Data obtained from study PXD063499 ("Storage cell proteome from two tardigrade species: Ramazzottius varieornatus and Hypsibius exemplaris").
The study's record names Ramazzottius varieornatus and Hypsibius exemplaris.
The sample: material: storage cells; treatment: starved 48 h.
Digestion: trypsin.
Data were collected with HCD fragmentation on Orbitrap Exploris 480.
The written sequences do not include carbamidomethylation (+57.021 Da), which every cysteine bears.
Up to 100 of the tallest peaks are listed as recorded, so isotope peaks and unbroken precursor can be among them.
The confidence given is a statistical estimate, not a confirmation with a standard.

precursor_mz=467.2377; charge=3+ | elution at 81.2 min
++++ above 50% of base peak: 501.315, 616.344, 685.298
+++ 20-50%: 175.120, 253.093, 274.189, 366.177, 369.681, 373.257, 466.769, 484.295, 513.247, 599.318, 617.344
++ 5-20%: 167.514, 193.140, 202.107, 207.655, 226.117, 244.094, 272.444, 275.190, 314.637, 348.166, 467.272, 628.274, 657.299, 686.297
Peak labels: 175.12 = y1+, 274.19 = y2+, 373.26 = y3+, 501.32 = y4+, 616.34 = y5+, 253.09 = b2+, 366.18 = b3+, 513.25 = b4+, 628.27 = b5+, 314.64 = b5++, 685.30 = b6+, 484.30 = y4-NH3+, 599.32 = y5-NH3+, 348.17 = b3-H2O+, 657.30 = a6+, 244.09 = int. DQ, 275.19 = y2+ isotope, 617.34 = y5+ isotope, 686.30 = b6+ isotope
Sequence: HDLFDGVDQVVR
P(correct): 99%
Could also be: none in contention
Modifications: none | Molecular formula: C61H94N18O20 | Error: +1.5 ppm | Share of listed intensity explained: 82% | Protein: Carbonic anhydrase (BV898_15120, A0A9X6NC05) | Order taken from the database: H1-D2